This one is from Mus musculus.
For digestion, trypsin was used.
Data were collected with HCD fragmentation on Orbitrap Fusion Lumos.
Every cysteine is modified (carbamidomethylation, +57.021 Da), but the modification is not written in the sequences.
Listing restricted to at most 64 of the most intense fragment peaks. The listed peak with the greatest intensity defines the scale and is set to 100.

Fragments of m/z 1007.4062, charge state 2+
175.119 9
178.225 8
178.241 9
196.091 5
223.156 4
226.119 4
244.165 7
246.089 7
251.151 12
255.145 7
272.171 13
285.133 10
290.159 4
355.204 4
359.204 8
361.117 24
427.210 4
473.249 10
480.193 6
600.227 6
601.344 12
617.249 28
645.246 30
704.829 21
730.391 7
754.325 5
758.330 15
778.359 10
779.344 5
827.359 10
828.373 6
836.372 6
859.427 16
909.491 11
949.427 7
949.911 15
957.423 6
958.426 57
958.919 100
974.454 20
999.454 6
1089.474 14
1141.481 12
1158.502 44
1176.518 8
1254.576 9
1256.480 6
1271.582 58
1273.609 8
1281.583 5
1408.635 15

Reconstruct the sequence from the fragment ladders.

The precursor at m/z 1007.4062, charge 2+, has a neutral mass of 2012.798 Da.

y series (read from the C-terminus; start 19.018, water plus a proton):
y1 175.119: +156.101 = R
y2 272.171: +97.052 = P
y3 359.204: +87.033 = S
y4 473.249: +114.045 = N
y5 601.344: +128.095 = K
y6 730.391: +129.047 = E
y7 859.427: +129.036 = E
y8 974.454: +115.027 = D
y9 1089.474: +115.020 = D
y10 1256.480: +167.006 = S(+79.97)
Subtracting the last y ion from MH+: 757.33 = an unassigned stretch

b series, read from the N-terminus, beginning at a proton (1.007):
b2 246.089: +245.082 = a gap that may be M + N (this step gives no order)
b3 361.117: +115.028 = D
b5 645.246: +284.129 = a gap that may be F + H (this step gives no order)
b6 758.330: +113.084 = L/I

Sequence with mass gaps: <gap 245.082>D<gap 284.129>LS[Phospho]DDEEKNSPR. L = Leu or Ile.

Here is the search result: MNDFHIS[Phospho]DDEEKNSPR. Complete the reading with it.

MN accounts for the 245.082 gap (calc. 245.083).
FH accounts for the 284.129 gap (calc. 284.127).
Peptide mass: 2012.794 Da (calculated).

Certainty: near certain
What each peak is: 175.119 (y1) | 272.171 (y2) | 359.204 (y3) | 473.249 (y4) | 601.344 (y5) | 730.391 (y6) | 859.427 (y7) | 974.454 (y8) | 1089.474 (y9) | 1256.480 (y10) | 827.359 (y13++) | 246.089 (b2) | 361.117 (b3) | 645.246 (b5) | 758.330 (b6) | 255.145 (y2-NH3) | 957.423 (y8-NH3) | 1158.502 (y10-H3PO4) | 1271.582 (y11-H3PO4) | 1408.635 (y12-H3PO4) | 704.829 (y12-H3PO4++) | 778.359 (y13-H3PO4++) | 617.249 (a5) | 958.426 (precursor-H3PO4++) | 223.156 (int HI-CO) | 251.151 (int HI) | 285.133 (int FH) | 958.919 (precursor-H3PO4++ isotope)